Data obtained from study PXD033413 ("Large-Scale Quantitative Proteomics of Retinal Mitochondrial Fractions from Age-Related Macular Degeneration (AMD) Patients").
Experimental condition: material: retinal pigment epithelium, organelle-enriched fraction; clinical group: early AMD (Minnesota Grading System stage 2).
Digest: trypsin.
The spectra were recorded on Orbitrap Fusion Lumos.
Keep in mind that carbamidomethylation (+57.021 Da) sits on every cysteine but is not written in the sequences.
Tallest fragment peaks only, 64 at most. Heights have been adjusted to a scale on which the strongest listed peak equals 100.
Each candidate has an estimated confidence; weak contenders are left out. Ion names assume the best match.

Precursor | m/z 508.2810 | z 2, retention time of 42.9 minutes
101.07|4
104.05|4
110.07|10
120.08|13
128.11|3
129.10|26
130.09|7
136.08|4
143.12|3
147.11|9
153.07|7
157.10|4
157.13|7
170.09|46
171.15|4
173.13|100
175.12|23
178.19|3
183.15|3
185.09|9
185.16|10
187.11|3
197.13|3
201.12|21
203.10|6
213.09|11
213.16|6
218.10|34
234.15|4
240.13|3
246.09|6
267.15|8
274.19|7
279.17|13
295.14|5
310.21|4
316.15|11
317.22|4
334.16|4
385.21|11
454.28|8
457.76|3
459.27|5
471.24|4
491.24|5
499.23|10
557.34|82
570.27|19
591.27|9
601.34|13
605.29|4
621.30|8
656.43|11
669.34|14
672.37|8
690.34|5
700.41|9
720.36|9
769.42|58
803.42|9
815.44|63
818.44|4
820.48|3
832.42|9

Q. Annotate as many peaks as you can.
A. [(147.11, "y1 +K"), (317.22, "y3 +AV"), (454.28, "y4 +H"), (601.34, "y5 +F"), (700.41, "y6 +V"), (815.44, "y7 +D"), (457.76, "y8++ +V"), (201.12, "b2 +TV"), (316.15, "b3 +D"), (129.10, "y1-H2O"), (130.09, "y1-NH3"), (173.13, "a2"), (499.23, "int(DVFH)"), (110.07, "imm(H)"), (120.08, "imm(F)")]

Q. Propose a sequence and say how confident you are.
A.
* TVDVFHAVK (confidence 0.99)

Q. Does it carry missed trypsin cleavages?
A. No.

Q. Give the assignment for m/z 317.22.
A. m/z 317.22 is labelled y3, which refers to the last 3 residues (AVK), charge 1+.

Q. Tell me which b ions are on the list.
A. b2 and b3.

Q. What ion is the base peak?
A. The signal at m/z 173.13 corresponds to a2, namely the first 2 residues (TV), charge 1+, minus CO.